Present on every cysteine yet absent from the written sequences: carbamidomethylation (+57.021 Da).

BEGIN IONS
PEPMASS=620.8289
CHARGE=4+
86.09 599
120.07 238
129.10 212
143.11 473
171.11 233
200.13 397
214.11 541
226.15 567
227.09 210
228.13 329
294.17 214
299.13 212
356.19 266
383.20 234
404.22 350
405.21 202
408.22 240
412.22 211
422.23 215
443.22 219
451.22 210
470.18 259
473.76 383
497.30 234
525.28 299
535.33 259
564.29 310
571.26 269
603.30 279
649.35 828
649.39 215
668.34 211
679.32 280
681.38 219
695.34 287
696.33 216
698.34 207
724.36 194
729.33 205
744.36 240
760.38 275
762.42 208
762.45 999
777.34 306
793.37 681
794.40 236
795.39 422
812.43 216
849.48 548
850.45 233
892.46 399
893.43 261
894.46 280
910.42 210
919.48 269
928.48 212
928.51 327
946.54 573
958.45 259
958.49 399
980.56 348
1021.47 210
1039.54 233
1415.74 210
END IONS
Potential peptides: {"GLVNLQSGAPKPEENPSLNIQFK": "fairly high, 90%"}
Modified residues: none
Elemental formula: C110H178N30O35
Backbone bonds with an ion: 9 of 22
Species: Homo sapiens
Neutral mass: 2479.286 Da
Residues the ladder does not order: G1-L2, V3-L5, S7-K11, P12-N15, I20-K23
Fragment matches: 762.45 = y6+, 649.35 = y5+, 946.54 = y8+, 849.48 = y7+, 473.76 = y8++, 928.51 = y8-H2O+, 919.48 = y17-H2O++, 470.18 = internal-PEEN, 535.33 = y4+, 497.30 = b5+, 171.11 = b2+, 443.22 = internal-NLQS, 812.43 = y14-NH3++, 928.48 = y17++, 412.22 = internal-NPSL, 1415.74 = y12+

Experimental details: The sample material stems from Homo sapiens. Experimental condition: strain: induced pluripotent stem cell line 606A1, passage 46; material: cell lysate. Protease: trypsin. The instrument used was TripleTOF 5600.